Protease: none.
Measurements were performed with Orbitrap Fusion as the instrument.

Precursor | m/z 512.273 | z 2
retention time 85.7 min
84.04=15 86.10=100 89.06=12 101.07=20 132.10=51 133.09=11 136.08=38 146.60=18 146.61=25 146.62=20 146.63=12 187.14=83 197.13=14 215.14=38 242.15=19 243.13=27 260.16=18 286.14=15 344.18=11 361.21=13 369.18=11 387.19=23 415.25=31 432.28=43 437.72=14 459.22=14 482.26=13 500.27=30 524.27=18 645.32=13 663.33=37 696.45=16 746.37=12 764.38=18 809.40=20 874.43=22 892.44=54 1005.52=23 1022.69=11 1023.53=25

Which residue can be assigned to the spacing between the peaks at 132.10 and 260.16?
A difference of 128.06 is observed; it matches glutamine (Q), residue mass 128.06.

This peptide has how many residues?
Its length is 9 residues.

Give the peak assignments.
132.10 y1 +L, 260.16 y2 +Q, 361.21 y3 +T, 524.27 y4 +Y, 809.40 y7 +GDI, 215.14 b2 +TL, 387.19 b4 +GD, 500.27 b5 +I, 663.33 b6 +Y, 764.38 b7 +T, 892.44 b8 +Q, 242.15 y2-18, 243.13 y2-17, 344.18 y3-17, 197.13 b2-18, 369.18 b4-18, 482.26 b5-18, 645.32 b6-18, 746.37 b7-18, 874.43 b8-18, 187.14 a2, 286.14 internal LGD, 86.10 imm L/I, 101.07 imm Q, 136.08 imm Y

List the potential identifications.
TLGDIYTQL (firm, 99%)

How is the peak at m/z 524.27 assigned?
That peak, m/z 524.27, is y4: the last 4 residues (YTQL), charge 1+.